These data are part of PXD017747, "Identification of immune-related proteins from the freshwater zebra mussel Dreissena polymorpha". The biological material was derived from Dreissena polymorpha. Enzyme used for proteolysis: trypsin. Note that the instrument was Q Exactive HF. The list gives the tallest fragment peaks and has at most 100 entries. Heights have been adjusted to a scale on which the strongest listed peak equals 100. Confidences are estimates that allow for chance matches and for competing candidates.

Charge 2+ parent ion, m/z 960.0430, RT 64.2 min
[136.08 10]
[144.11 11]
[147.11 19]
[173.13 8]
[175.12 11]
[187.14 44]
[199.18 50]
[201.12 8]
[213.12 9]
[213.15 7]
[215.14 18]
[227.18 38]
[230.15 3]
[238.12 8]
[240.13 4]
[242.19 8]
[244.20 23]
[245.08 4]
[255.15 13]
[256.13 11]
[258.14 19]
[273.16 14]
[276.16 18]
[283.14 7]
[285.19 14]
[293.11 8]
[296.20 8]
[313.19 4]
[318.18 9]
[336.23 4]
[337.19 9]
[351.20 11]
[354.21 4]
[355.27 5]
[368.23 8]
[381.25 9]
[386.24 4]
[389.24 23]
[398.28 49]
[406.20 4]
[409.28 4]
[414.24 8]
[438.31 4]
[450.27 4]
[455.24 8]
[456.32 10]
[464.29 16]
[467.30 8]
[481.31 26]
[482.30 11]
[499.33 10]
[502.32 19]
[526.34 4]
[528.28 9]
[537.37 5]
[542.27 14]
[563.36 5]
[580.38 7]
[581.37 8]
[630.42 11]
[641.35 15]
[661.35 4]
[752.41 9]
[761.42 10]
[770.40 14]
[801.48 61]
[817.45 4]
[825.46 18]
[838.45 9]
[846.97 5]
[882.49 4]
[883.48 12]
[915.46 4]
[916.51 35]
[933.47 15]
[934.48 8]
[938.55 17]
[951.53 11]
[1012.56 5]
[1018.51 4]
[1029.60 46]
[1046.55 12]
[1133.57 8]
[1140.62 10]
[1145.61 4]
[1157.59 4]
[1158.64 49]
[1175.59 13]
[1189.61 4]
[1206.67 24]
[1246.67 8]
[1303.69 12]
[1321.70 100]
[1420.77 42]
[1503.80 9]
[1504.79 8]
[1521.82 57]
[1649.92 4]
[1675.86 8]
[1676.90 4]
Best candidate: ILK(carb)TVYELDGNKLLEK
Est. probability: 90%
Lower-ranked matches: none in contention
Modified residues: carbamylation on K3; Elemental formula: C87H147N21O27; Theoretical neutral mass: 1918.0775 Da; Explained intensity: 63%; Bond coverage: 13 of 15; Observed mass: 1918.071 Da; Stretches of unproven order: G10-N11
Peak assignments: 136.08 -> Y immonium, 147.11 -> y1, 173.13 -> TV-CO internal, 199.18 -> a2, 201.12 -> TV internal, 227.18 -> b2, 242.19 -> KL internal, 255.15 -> K(carb)T-H2O internal, 258.14 -> y2-H2O, 273.16 -> K(carb)T internal, 276.16 -> y2, 285.19 -> LK(carb) internal, 293.11 -> YE internal, 355.27 -> KLL internal, 368.23 -> LK(carb)T-H2O internal, 381.25 -> b3-NH3, 386.24 -> LK(carb)T internal, 389.24 -> y3, 398.28 -> b3, 406.20 -> YEL internal, 481.31 -> b4-H2O, 499.33 -> b4, 502.32 -> y4, 580.38 -> b5-H2O, 581.37 -> b5-NH3, 630.42 -> y5, 661.35 -> y11^2, 752.41 -> y13-H2O^2, 761.42 -> y13^2, 801.48 -> y7, 838.45 -> y14-NH3^2, 846.97 -> y14^2, 916.51 -> y8, 951.53 -> prec-NH3^2, 1012.56 -> y9-NH3, 1029.60 -> y9, 1140.62 -> y10-H2O, 1158.64 -> y10, 1303.69 -> y11-H2O, 1321.70 -> y11, 1420.77 -> y12, 1503.80 -> y13-H2O, 1504.79 -> y13-NH3, 1521.82 -> y13